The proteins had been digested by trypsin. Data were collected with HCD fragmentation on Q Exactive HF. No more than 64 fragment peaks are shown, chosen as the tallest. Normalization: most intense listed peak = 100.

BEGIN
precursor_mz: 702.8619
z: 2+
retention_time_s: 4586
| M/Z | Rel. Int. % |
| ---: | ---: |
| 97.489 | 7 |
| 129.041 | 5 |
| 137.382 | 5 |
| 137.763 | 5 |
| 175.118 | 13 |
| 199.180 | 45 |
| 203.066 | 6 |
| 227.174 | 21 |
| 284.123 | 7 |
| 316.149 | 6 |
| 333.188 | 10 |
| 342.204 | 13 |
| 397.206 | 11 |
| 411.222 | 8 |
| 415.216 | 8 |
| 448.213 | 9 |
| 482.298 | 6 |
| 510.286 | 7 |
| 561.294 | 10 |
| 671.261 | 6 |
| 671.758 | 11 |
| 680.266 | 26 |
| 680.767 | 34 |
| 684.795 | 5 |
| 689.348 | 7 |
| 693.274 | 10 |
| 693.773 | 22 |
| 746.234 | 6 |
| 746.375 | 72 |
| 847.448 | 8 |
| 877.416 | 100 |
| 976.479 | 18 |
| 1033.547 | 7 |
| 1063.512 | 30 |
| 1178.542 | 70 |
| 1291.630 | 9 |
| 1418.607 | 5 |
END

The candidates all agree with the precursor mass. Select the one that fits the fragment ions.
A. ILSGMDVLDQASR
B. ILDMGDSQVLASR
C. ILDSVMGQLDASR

C: ILDSVMGQLDASR. Matched b and y ion counts: 6 for A, 7 for B and 13 for C.

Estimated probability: 99%
Peak identities: y1 175.118, a2 199.180, internal-DS 203.066, b2 227.174, internal-LDS 316.149, y3 333.188, b3 342.204, b4-H2O 411.222, internal-LDSV 415.216, y4 448.213, b5-H2O 510.286, y5 561.294, y6 689.348, y7 746.375, y8 877.416, y9 976.479, y10 1063.512, y11 1178.542, y12 1291.630